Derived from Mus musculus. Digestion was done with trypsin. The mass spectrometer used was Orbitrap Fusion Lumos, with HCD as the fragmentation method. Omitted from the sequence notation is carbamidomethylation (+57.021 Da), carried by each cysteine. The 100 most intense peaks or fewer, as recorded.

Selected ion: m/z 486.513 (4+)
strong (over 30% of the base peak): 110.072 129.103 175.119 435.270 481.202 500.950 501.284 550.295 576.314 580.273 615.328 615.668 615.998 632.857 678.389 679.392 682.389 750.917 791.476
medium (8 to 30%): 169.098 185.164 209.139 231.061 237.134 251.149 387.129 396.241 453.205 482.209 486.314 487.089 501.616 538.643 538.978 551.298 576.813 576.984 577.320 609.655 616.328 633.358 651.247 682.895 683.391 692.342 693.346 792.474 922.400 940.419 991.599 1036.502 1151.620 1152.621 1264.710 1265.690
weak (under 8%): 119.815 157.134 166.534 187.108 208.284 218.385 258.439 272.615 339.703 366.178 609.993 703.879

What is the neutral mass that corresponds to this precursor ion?
Mass (neutral) 1942.023 Da, computed as (m/z − 1.00728) × 4.

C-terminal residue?
That is arginine (R).

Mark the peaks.
y1 +R (175.119); y3 +FL (435.270); y4 +D (550.295); y5 +K (678.389); y5++ (339.703); y6 +L (791.476); y6++ (396.241); y8 +SL (991.599); y9 +C (1151.620); y9++ (576.314); y10 +I (1264.710); y10++ (632.857); y11++ +V (682.389); y12++ +H (750.917); y12+++ (500.950); y13+++ +I (538.643); y14+++ +D (576.984); y15+++ +D (615.328); b5 (580.273); a2 (187.108); internal-HV-CO (209.139); internal-DD (231.061); internal-HV (237.134); internal-IH (251.149); internal-DIH (366.178); internal-DDIH (481.202); imm H (110.072); internal-DDIH isotope (482.209); y12+++ isotope (501.284); y12+++ 2nd isotope (501.616); y13+++ isotope (538.978); y4 isotope (551.298); y9++ isotope (576.813); y14+++ isotope (577.320); y15+++ isotope (615.668); y15+++ 2nd isotope (615.998); y15+++ 3rd isotope (616.328); y10++ isotope (633.358); y5 isotope (679.392); y11++ isotope (682.895); y11++ 2nd isotope (683.391); y6 isotope (792.474); y9 isotope (1152.621)

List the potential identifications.
VDDIHVICSLLKDFLR
Reliability: 99%
Alternatives: none in contention

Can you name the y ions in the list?
y1, y3, y4, y5, y6, y8, y9, y10, y11, y12, y13, y14 and y15.

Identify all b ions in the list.
b5.